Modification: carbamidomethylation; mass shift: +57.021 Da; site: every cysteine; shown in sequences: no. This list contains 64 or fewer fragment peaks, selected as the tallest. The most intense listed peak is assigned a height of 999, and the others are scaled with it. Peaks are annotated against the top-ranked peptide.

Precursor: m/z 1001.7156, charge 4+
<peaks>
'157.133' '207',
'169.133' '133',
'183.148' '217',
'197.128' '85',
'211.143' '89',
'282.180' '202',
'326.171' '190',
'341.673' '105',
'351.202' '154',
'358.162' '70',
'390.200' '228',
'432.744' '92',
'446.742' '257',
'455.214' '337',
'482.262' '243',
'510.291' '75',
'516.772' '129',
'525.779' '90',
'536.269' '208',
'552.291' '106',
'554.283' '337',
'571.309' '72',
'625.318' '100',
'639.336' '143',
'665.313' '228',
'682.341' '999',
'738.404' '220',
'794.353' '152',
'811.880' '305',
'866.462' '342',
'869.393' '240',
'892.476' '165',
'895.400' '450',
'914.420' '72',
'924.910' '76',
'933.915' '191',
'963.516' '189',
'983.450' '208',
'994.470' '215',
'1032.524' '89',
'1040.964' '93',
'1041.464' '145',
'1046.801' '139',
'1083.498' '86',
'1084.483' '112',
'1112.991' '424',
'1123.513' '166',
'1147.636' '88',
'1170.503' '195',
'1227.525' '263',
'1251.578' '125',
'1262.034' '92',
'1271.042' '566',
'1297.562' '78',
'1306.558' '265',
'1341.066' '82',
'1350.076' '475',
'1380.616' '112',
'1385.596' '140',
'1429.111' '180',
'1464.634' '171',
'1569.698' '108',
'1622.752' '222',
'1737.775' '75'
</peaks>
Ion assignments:
a2: 157.133
int PV-CO: 169.133
int LP-CO: 183.148
int PV: 197.128
int LP: 211.143
b3: 282.180
int PVE: 326.171
int VEE: 358.162
int PVEE: 455.214
b5: 510.291
y5: 536.269
int PVEEV: 554.283
b6: 639.336
y6: 665.313
int PVEEVQ: 682.341
b7: 738.404
y7: 794.353
y14²⁺: 811.880
b8: 866.462
y15²⁺: 869.393
y8: 895.400
y16-H2O²⁺: 924.910
y16²⁺: 933.915
b9: 963.516
y17²⁺: 983.450
y9: 994.470
y18²⁺: 1040.964
y18²⁺+i: 1041.464
y30³⁺: 1046.801
y19²⁺: 1084.483
y20²⁺: 1112.991
y10: 1123.513
b11: 1147.636
y21²⁺: 1170.503
y22²⁺: 1227.525
y11: 1251.578
y23-H2O²⁺: 1262.034
y23²⁺: 1271.042
y24-H2O²⁺: 1297.562
y24²⁺: 1306.558
y25-H2O²⁺: 1341.066
y25²⁺: 1350.076
y12: 1380.616
y26²⁺: 1385.596
y27²⁺: 1429.111
y28²⁺: 1464.634
y30²⁺: 1569.698
y14: 1622.752
y15: 1737.775
Best match: ALPVEEVQPLASASASNDGSDVEN(deam)NKEQEVTEESNTSK (0.90); or ALPVEEVQPLASASASNDGSDVENN(deam)KEQEVTEESNTSK (0.05)
PTMs: deamidation on N24 | Molecular formula: C163H263N45O72 | Intensity explained: 84% | Bonds covered: 29 of 37 | Measured neutral mass: 4002.833 Da | Stretches of unproven order: A1-P3, V4-E5, N25-K26, S34-K38

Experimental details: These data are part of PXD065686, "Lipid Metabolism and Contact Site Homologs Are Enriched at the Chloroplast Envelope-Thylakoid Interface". Species sampled: Lathyrus oleraceus. Sample details: material: chloroplast membrane fraction; extract: sucrose gradient membrane fraction, in-gel tryptic digest. Protein cleavage by trypsin. MS/MS acquired on Orbitrap Eclipse.